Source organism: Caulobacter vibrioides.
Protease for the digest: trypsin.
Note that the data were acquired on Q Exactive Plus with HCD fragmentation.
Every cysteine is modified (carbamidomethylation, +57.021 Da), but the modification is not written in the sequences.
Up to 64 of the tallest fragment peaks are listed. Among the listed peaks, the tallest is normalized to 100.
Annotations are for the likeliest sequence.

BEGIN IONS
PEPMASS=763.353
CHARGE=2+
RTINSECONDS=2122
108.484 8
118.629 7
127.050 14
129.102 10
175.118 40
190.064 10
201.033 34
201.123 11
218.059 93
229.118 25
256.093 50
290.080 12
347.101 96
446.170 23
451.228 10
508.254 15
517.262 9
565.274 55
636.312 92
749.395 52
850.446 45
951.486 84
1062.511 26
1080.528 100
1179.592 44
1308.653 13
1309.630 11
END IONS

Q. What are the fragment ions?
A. y1+ (175.118) | a2+ (190.064) | EV-CO internal (201.123) | b2+ (218.059) | EV internal (229.118) | CE internal (290.080) | b3+ (347.101) | b4+ (446.170) | y3+ (451.228) | y4+ (508.254) | y5+ (565.274) | y6+ (636.312) | y7+ (749.395) | y8+ (850.446) | y9+ (951.486) | y10-H2O+ (1062.511) | y10+ (1080.528) | y11+ (1179.592) | y12+ (1308.653)

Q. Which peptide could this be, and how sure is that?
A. {"GCEVETTIAGGFER": 0.99}

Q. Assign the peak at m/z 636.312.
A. What appears at m/z 636.312 is y6+, namely the last 6 residues (AGGFER), charge 1+.

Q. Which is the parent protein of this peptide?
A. beta-glucosidase (CCNA_01162, A0A0H3C5R6), residues 477 to 490.

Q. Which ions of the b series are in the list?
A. b2, b3 and b4.